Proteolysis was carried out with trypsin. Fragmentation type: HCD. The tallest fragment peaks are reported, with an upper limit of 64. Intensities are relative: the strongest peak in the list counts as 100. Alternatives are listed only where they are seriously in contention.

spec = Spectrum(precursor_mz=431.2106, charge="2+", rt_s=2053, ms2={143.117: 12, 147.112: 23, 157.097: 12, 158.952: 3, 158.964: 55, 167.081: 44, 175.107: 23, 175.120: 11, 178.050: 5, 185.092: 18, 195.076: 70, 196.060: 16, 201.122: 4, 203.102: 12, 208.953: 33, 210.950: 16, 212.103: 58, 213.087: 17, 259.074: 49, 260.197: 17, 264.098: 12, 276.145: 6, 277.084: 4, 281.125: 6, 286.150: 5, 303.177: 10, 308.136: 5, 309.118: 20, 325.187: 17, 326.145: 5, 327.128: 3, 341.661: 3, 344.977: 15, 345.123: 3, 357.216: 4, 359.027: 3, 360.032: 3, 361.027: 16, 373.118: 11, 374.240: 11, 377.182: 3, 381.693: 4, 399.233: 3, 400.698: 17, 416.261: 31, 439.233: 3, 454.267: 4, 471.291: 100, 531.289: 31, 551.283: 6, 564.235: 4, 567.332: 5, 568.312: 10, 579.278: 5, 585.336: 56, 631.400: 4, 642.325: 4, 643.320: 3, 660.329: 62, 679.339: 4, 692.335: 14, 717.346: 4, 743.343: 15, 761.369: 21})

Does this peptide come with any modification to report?
Yes. Mods: oxidation on M2.

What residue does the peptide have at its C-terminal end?
K (lysine).

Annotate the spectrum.
y1 (147.112), y2 (260.197), y3 (374.240), y4 (471.291), y5 (585.336), b2 (277.084), y3-NH3 (357.216), y4-NH3 (454.267), y5-NH3 (568.312), b2-CH4SO (213.087), b2-H2O (259.074), b3-CH4SO (327.128), b3-H2O (373.118), PNI internal (325.187), NPN internal (326.145), NPNI internal (439.233)

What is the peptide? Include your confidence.
EM[Oxidation]NPNIK
Chance of being right: 0.99

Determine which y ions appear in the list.
y1, y2, y3, y4 and y5.

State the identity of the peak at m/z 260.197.
The identity of the m/z 260.197 peak is y2: the last 2 residues (IK), charge 1+.

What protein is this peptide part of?
Cystathionine beta-synthase (Bd3796, Q6MGX3, Bdellovibrio bacteriovorus), residues 195 to 201.

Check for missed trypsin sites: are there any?
No missed sites.